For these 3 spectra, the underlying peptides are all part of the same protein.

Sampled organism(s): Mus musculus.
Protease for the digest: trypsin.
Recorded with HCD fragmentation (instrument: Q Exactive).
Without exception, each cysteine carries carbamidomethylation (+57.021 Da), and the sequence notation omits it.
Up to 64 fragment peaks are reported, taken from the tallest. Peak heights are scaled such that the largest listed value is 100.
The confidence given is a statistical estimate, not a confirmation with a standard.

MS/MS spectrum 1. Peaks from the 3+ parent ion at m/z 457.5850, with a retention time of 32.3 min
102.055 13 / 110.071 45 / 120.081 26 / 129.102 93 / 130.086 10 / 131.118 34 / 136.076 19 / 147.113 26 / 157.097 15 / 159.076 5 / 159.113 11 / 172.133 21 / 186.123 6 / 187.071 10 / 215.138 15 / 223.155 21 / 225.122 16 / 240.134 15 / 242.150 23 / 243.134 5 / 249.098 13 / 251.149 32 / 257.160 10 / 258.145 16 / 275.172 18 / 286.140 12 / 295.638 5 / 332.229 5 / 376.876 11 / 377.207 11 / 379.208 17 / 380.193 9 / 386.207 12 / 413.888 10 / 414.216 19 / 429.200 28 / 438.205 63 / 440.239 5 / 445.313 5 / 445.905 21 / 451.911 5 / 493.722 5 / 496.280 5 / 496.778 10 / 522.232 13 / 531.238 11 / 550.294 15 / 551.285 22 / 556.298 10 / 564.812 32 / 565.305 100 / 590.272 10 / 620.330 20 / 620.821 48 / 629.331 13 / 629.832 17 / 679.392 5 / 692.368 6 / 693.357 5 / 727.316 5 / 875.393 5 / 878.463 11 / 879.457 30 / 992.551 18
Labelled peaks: y1 +K (147.113); y2 +Q (275.172); y4 +FQ[Deamidated] (551.285); y7 +AEK (879.457); y7++ (440.239); y8 +L (992.551); y8++ (496.778); y9++ +H (565.305); y9+++ (377.207); y10++ +Q (629.331); b2 +LQ (242.150); b3 +H (379.208); b6 +LAE (692.368); y1-H2O (129.102); y1-NH3 (130.086); y2-H2O (257.160); y2-NH3 (258.145); y3-H2O (386.207); y9-H2O++ (556.298); y10-H2O++ (620.330); y10-NH3++ (620.821); b2-NH3 (225.122); parent-NH3+++ (451.911); internal-HL-CO (223.155); internal-HL (251.149); imm E (102.055); imm H (110.071); imm F (120.081); y10++ iso1 (629.832)
Proposed peptides:
  LQHLAEKFQ[Deamidated]QK	90%

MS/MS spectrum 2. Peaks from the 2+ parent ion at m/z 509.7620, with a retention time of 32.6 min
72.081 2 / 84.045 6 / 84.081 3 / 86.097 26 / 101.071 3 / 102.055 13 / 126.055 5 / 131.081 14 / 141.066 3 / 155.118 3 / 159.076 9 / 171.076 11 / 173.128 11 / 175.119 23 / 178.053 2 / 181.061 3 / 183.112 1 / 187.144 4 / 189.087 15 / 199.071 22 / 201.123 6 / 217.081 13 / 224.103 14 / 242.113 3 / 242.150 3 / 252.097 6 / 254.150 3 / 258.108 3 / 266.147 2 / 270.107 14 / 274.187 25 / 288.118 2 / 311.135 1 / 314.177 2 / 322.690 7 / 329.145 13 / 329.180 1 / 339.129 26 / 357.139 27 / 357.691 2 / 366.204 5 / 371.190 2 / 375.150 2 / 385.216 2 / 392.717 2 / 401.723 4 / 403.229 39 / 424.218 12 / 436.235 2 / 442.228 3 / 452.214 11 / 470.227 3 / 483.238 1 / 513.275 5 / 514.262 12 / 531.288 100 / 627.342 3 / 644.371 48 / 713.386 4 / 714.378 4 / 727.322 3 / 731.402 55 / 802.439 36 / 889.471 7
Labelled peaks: y1 +R (175.119); y2 +V (274.187); y3 +E (403.229); y4 +Q (531.288); y4++ (266.147); y5 +L (644.371); y5++ (322.690); y6 +S (731.402); y6++ (366.204); y7 +A (802.439); y7++ (401.723); y8 +S (889.471); b2 +ES (217.081); b3 +A (288.118); b4 +S (375.150); y3-H2O (385.216); y4-H2O (513.275); y4-NH3 (514.262); y5-NH3 (627.342); y5-NH3++ (314.177); y6-H2O (713.386); y6-NH3 (714.378); y6-NH3++ (357.691); y7-H2O++ (392.717); y8-H2O++ (436.235); b2-H2O (199.071); b3-H2O (270.107); b4-H2O (357.139); b5-H2O (470.227); b7-H2O (727.322); a1 (102.055); a2 (189.087); internal-SA-CO (131.081); internal-SA-H2O (141.066); internal-SA (159.076); internal-SL-CO (173.128); internal-SL-H2O (183.112); internal-SL (201.123); internal-LQ (242.150); internal-QE (258.108); internal-SLQ (329.180); internal-LQE (371.190); imm V (72.081); imm E-H2O (84.045); imm L/I (86.097); imm Q (101.071)
Proposed peptides:
  ESASLQEVR	99%

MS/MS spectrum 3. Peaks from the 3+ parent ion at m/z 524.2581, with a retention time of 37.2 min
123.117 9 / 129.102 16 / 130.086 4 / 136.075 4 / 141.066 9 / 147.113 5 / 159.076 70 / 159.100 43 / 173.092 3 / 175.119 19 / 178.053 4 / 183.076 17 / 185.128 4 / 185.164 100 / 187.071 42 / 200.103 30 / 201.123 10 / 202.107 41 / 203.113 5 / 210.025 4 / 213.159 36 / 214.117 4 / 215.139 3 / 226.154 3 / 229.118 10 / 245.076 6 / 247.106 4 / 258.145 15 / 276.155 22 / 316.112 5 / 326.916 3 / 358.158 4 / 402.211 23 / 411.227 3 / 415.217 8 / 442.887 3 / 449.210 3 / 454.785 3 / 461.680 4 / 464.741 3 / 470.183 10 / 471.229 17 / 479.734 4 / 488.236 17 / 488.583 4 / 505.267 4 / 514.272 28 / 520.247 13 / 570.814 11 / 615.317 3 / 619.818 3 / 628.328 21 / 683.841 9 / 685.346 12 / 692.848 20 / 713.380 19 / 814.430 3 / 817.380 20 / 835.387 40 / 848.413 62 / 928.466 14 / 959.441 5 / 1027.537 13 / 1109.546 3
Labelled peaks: y1 +K (147.113); y2 +E (276.155); y4 +PD (488.236); y6 +PK (713.380); y7 +T (814.430); y8 +N (928.466); y8++ (464.741); y9 +V (1027.537); y9++ (514.272); y10++ +I (570.814); y11++ +D (628.328); y12++ +E (692.848); b2 +DA (187.071); b3 +E (316.112); y1-H2O (129.102); y1-NH3 (130.086); y2-H2O (258.145); y9-H2O++ (505.267); y11-NH3++ (619.818); y12-H2O++ (683.841); a2 (159.076); internal-EDI (358.158)
Proposed peptides:
  DAEDIVNTPKPDEK	99%

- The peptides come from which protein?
  Alpha-actinin-3 (Actn3, O88990).

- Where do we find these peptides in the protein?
  DAEDIVNTPKPDEK (236-249), LQHLAEKFQQK (405-415), ESASLQEVR (436-444).

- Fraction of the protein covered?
  34 of 900 residues; coverage 4%.